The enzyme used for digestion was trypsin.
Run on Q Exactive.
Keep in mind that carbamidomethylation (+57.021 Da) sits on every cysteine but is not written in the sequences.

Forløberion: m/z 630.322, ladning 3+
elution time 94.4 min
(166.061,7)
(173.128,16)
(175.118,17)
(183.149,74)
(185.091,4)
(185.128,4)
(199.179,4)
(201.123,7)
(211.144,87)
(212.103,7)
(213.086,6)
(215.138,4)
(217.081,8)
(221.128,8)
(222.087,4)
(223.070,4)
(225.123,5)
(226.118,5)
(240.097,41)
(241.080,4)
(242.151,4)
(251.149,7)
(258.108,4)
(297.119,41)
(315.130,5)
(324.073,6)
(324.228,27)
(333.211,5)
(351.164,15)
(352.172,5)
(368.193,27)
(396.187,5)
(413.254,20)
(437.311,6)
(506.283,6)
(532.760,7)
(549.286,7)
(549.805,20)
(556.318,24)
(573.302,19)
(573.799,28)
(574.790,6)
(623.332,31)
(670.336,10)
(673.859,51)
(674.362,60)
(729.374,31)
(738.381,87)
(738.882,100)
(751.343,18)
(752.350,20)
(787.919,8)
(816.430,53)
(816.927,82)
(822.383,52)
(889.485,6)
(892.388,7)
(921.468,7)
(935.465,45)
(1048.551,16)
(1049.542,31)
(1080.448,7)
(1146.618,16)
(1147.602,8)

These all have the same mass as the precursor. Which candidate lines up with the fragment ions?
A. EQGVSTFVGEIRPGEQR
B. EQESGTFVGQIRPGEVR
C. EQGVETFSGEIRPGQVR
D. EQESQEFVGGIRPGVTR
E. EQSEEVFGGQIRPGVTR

C

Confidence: 0.99
Explained peaks: y1 (175.118), y5 (556.318), y7^2 (413.254), y9^2 (506.283), y10^2 (549.805), y11^2 (623.332), y12^2 (673.859), y13^2 (738.381), y14^2 (787.919), y15^2 (816.430), b2 (258.108), b3 (315.130), y13-H2O^2 (729.374), b2-H2O (240.097), b2-NH3 (241.080), b3-H2O (297.119), b4-H2O (396.187), y12^2 iso1 (674.362), y13^2 iso1 (738.882), y15^2 iso1 (816.927)
Probable second peptide in the scan: IPLIASDTDSVK [z=2] - b2 (211.144), b3 (324.228), y3 (333.211), b4 (437.311), y5 (549.286), y7 (751.343), y8 (822.383), y9 (935.465), y10 (1048.551)